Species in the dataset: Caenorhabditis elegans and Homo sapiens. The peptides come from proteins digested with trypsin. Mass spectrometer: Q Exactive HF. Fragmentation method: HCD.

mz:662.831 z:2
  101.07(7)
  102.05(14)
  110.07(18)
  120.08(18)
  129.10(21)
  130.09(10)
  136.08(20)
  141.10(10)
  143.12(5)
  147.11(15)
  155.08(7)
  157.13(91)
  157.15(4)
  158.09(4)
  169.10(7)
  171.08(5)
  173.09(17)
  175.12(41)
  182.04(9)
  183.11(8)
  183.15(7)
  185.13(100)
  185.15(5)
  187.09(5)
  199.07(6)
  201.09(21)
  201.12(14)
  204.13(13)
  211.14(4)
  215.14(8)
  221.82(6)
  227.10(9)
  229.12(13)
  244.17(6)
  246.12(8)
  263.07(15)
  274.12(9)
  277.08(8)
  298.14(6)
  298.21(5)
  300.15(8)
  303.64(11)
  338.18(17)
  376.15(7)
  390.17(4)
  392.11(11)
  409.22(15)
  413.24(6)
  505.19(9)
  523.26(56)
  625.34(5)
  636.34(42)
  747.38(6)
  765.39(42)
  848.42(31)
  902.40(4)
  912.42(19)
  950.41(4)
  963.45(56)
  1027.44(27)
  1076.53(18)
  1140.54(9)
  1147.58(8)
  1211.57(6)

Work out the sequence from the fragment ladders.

The precursor ion at m/z 662.831 carries charge 2+, so its neutral mass is 1323.647 Da.

With water plus a proton (19.018) as the starting point, the y ladder from the C-terminus reads:
y1 175.12: +156.10 = R
y2 338.18: +163.06 = Y
y3 409.22: +71.04 = A
y4 523.26: +114.04 = N
y5 636.34: +113.08 = L/I
y6 765.39: +129.05 = E
y7 912.42: +147.03 = M(+15.99)
y8 1027.44: +115.02 = D
y9 1140.54: +113.10 = L/I
y10 1211.57: +71.03 = A
From: last y ion; to: whole peptide (MH+); difference: 113.08 = L/I

b ladder from the N-terminus, baseline proton = 1.007:
b2 185.13: +184.12 = a gap, perhaps A + L/I
b3 298.21: +113.08 = L/I
b4 413.24: +115.03 = D

The matched sequence, LALDM[+15.9949]EINAYR, has a theoretical mass of 1323.649 Da. The steps do not tell L from I, so the letters chosen there are not shown by the ladders.

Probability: 99%
Fragment ions: 102.05 = immonium E; 136.08 = immonium Y; 157.13 = a2; 158.09 = y1-NH3; 175.12 = y1; 185.13 = b2; 201.12 = internal LD-CO; 229.12 = internal LD; 263.07 = internal DM[+15.9949]; 277.08 = internal M[+15.9949]E; 298.21 = b3; 300.15 = internal ALD; 338.18 = y2; 376.15 = internal LDM[+15.9949]; 390.17 = internal M[+15.9949]EI; 392.11 = internal DM[+15.9949]E; 409.22 = y3; 413.24 = b4; 505.19 = internal LDM[+15.9949]E; 523.26 = y4; 636.34 = y5; 747.38 = y6-H2O; 765.39 = y6; 848.42 = y7-CH4SO; 912.42 = y7; 963.45 = y8-CH4SO; 1027.44 = y8; 1076.53 = y9-CH4SO; 1140.54 = y9; 1147.58 = y10-CH4SO; 1211.57 = y10